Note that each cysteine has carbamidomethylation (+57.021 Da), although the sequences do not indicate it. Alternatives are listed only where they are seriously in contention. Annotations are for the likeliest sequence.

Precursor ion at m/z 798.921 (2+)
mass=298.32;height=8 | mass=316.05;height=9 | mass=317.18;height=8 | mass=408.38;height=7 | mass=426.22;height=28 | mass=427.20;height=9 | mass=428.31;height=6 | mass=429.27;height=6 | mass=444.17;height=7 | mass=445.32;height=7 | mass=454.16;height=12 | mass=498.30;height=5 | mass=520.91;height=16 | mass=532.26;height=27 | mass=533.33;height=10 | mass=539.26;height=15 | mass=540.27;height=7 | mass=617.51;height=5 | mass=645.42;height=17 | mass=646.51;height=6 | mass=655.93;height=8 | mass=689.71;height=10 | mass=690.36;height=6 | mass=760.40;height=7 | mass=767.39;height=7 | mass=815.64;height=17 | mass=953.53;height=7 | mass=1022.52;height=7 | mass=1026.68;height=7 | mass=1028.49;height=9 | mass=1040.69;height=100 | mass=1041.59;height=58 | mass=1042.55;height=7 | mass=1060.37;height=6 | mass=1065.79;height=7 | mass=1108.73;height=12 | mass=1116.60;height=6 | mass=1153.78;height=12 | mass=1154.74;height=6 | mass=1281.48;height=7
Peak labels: 532.26 y5, 645.42 y6 +L, 815.64 y8 +GL, 408.38 y8²⁺, 1040.69 y10 +PQ, 520.91 y10²⁺, 1153.78 y11 +L, 444.17 b4, 1065.79 b10, 1022.52 y10-H2O, 298.32 b3-NH3, 426.22 b4-H2O, 539.26 b5-H2O, 533.33 y5 isotope, 646.51 y6 isotope, 1041.59 y10 isotope, 1154.74 y11 isotope
Best candidate: QDAELPQGLLSQAAR
Chance of being right: 0.99
Modifications: none; Share of listed intensity explained: 67%; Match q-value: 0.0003; Stretches of unproven order: Q1-E4, P6-Q7, G8-L9, S11-R15

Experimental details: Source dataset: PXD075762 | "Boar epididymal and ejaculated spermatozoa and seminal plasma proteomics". Source species: Sus scrofa domesticus. Recorded for this sample: strain: Pietrain; material: epididymal spermatozoa; health: mature fertile; fraction: gel band 17; extract: SDS extraction, SDS-PAGE in-gel tryptic digest. The proteins underwent trypsin digestion. Acquired on LTQ Orbitrap Velos with CID. Fragments were measured at unit resolution, so match them within 0.5 m/z.